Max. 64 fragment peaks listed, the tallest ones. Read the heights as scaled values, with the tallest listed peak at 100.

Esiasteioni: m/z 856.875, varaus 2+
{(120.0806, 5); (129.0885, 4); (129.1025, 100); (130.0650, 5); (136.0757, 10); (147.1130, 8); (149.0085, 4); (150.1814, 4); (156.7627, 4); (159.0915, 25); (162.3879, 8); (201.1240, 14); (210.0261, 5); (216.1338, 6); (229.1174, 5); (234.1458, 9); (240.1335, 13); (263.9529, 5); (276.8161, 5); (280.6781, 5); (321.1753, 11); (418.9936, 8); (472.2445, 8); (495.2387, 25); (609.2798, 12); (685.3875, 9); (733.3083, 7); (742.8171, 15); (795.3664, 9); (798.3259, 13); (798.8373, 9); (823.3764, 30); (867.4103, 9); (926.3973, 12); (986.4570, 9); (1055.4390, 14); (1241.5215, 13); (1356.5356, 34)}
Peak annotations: y1-18 (129.1025) | y1 (147.1130) | imm. W (159.0915) | a2 (201.1240) | y2-18 (216.1338) | b2 (229.1174) | y2 (234.1458) | y3 (321.1753) | b4 (472.2445) | y5 (495.2387) | y6 (609.2798) | y13^2 (742.8171) | y7 (795.3664) | y14-18^2 (798.3259) | y14-17^2 (798.8373) | y8 (926.3973) | y9 (1055.4390) | y11 (1241.5215) | y12 (1356.5356)
Peptide call: VEKDGEEMWNSSSSK
Probability: 99%
Mods: none
Molecular formula: C70H109N19O29S
Theoretical neutral mass: 1711.7359 Da
Matched intensity: 70%
Bond coverage: 11 of 14
Protein match: Mannose-specific lectin (LOC106597230, A0A1S3QW80)
Taxon: Salmo salar
Neutral mass: 1711.735 Da
Cleavage: one end was not made by the enzyme
Stretches of unproven order: V1-E2, G5-E6

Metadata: Biological source: Salmo salar. Protease: trypsin. Instrument: Q Exactive (fragmentation by HCD).